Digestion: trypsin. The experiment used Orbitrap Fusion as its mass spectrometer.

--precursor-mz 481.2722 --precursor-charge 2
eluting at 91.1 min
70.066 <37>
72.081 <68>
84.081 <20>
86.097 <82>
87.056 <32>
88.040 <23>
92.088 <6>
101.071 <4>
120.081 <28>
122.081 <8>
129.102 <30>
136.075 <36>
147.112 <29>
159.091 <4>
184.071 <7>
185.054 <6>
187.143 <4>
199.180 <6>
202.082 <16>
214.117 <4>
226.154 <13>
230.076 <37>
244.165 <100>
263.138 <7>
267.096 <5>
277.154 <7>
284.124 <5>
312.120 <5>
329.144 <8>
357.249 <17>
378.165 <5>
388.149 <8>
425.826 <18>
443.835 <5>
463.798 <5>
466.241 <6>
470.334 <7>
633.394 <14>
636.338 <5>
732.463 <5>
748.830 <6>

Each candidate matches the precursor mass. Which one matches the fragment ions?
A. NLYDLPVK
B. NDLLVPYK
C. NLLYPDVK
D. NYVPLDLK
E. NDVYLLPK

E = NDVYLLPK.

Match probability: 99%
Fragment assignments:
147.112	y1
244.165	y2
357.249	y3
470.334	y4
633.394	y5
732.463	y6
230.076	b2
329.144	b3
129.102	y1-H2O
226.154	y2-H2O
312.120	b3-NH3
87.056	a1
202.082	a2
263.138	internal-VY
277.154	internal-YL
378.165	internal-DVY
70.066	Imm-P
72.081	Imm-V
84.081	Imm-K-NH3
86.097	Imm-L/I
88.040	Imm-D
136.075	Imm-Y